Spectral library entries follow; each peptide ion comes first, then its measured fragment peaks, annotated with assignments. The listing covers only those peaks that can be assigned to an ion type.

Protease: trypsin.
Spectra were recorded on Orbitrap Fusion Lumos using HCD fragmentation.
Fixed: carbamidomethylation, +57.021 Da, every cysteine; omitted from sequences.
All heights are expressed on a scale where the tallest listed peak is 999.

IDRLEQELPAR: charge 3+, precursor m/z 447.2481
158.092 88 y1-17
172.108 135 y3^2+
175.118 444 y1
201.123 134 a2
229.117 111 b2
246.156 57 y2
326.182 71 y3-17
343.208 999 y3
378.205 66 b6^2+
456.292 203 y4
547.798 51 b9^2+
585.331 113 y5
604.824 67 y10-18^2+
605.314 192 y10-17^2+
613.826 262 y10^2+
627.344 169 b5
755.401 166 b6
856.449 148 a7
867.411 61 b7-17
884.444 445 b7
Conf.: firm